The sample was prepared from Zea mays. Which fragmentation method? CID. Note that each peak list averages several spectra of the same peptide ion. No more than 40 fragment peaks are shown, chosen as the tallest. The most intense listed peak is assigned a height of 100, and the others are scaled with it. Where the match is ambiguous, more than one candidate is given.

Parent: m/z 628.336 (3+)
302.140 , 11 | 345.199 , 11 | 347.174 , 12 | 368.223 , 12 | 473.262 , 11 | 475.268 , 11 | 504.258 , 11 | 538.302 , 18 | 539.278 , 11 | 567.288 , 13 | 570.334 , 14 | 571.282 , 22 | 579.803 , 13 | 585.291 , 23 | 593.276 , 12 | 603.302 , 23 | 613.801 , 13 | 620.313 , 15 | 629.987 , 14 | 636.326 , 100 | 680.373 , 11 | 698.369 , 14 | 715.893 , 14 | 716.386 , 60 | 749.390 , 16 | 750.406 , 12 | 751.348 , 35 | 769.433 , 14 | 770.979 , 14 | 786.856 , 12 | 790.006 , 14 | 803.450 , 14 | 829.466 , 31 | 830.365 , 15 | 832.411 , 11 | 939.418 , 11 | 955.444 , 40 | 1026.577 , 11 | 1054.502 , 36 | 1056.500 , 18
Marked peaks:
* 539.278 = y4
* 636.326 = y5
* 751.348 = y6
* 955.444 = y8
* 1054.502 = y9
* 302.140 = b3
* 603.302 = b6
* 716.386 = b7
* 829.466 = b8
* 585.291 = b6-H2O
* 698.369 = b7-H2O
First choice: PFGLSTLIVGFDPYTQK
Match confidence: very strong, 99%
Molecular formula: C90H135N19O25
Intensity explained: 50%
Stretches of unproven order: P1-G3, L4-T6, G10-F11, Y14-K17